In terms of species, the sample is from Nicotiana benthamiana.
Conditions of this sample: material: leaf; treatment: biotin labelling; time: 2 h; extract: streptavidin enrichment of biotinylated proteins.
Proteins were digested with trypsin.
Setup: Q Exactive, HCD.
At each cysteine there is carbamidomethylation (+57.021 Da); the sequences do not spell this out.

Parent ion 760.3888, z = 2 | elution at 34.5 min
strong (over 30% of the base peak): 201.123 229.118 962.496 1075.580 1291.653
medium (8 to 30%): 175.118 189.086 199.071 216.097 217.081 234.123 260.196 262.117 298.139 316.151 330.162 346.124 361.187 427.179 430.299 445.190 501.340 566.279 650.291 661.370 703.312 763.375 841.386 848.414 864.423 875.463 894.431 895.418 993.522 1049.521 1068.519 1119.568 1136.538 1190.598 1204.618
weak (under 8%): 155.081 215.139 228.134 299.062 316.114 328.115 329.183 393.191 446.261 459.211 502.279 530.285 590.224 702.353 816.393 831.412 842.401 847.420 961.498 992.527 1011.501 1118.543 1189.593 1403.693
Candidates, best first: {"VESELSDVCAGILK": "99%"}
Modified residues: only the fixed ones
Formula: C64H110N16O24S
Calculated mass: 1518.7600 Da
Matched intensity: 60%
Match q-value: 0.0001
Precursor neutral mass: 1518.763 Da
Residues whose order the peaks leave open: V1-E2, D7-V8, G11-I12, L13-K14
Peak identities: {"189.086": "ES-CO internal", "199.071": "ES-H2O internal", "201.123": "a2+", "217.081": "ES internal", "229.118": "b2+", "260.196": "y2+", "298.139": "b3-H2O+", "316.151": "b3+", "328.115": "ESE-H2O internal", "346.124": "ESE internal", "427.179": "b4-H2O+", "430.299": "y4+", "445.190": "b4+", "459.211": "ESEL internal", "501.340": "y5+", "661.370": "y6+", "841.386": "b8-H2O+", "875.463": "y8+", "962.496": "y9+", "1075.580": "y10+", "1204.618": "y11+", "1291.653": "y12+"}